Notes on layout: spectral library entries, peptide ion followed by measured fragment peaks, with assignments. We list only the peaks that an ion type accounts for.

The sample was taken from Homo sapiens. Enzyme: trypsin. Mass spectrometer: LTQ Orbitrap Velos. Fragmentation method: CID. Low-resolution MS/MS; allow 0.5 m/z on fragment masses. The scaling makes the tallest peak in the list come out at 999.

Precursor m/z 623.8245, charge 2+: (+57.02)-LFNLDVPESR
245.21	22	y(2)-NH3
262.11	59	y(2)
290.12	288	a(2)
318.13	137	b(2)
391.21	15	y(3)
432.19	247	b(3)
433.22	32	b(3) M+1
488.26	999	y(4)
489.27	101	y(4) M+1
517.33	28	a(4)
538.88	28	y(9) 2+
545.32	249	b(4)
546.36	40	b(4) M+1
587.34	285	y(5)
588.40	47	y(5) M+1
642.34	31	b(5)-H2O
643.37	41	b(5)-NH3
660.33	349	b(5)
661.34	56	b(5) M+1
702.38	620	y(6)
703.39	89	y(6) M+1
731.39	49	a(6)
742.42	161	b(6)-NH3
743.43	35	b(6)-NH3 M+1
759.37	367	b(6)
760.36	66	b(6) M+1
815.46	252	y(7)
816.49	50	y(7) M+1
912.51	36	y(8)-NH3
929.51	981	y(8)
930.50	207	y(8) M+1
1076.58	108	y(9)
1077.65	30	y(9) M+1
How sure: probable, 85%